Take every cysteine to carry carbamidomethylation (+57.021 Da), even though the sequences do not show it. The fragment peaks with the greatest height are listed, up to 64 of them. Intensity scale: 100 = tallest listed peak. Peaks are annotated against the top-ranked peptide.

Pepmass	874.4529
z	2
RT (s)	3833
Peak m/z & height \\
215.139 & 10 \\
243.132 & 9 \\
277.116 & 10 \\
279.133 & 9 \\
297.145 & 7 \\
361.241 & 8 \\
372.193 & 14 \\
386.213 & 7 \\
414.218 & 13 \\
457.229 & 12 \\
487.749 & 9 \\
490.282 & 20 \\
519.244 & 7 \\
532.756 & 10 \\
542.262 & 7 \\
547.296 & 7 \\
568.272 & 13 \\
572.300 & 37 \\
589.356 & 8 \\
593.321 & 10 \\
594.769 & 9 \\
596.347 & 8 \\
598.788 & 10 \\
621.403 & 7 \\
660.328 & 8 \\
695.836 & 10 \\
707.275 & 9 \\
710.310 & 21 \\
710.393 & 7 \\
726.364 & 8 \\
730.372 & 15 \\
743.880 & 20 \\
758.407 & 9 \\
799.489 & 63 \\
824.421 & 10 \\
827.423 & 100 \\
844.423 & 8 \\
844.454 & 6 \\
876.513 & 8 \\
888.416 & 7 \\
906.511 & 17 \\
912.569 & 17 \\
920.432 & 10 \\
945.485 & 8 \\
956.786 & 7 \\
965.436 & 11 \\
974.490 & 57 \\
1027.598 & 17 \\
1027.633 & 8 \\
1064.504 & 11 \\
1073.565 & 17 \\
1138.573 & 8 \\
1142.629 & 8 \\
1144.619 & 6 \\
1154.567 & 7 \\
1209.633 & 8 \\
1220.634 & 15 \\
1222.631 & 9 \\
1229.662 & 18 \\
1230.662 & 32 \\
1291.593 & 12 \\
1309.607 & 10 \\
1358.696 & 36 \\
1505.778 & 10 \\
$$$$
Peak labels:
ion	m/z
y3	361.241
y4	490.282
y5	589.356
y7	799.489
y8	912.569
y9	1027.598
y10	1142.629
y11	1229.662
y12	1358.696
y13	1505.778
b2	243.132
b4	519.244
b3-H2O	372.193
a2	215.139
Sequence: ELFESDDLPLVETLK
Probability: 99%
Monoisotopic mass: 1746.8927 Da
Precursor error: -0.9 ppm
Share of listed intensity explained: 26%
Bonds covered: 10 of 14
Residues whose order the peaks leave open: E1-L2, P9-L10, T13-K15

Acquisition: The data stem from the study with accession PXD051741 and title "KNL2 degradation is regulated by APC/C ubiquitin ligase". Organism(s): Arabidopsis thaliana. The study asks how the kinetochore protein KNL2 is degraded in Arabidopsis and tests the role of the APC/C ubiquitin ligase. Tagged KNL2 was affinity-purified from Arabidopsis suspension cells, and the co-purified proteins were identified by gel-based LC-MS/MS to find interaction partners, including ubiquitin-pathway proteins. Sample conditions: extract: IgG bead affinity purification, in-gel tryptic digest. Cleavage enzyme: trypsin. MS instrument: maXis.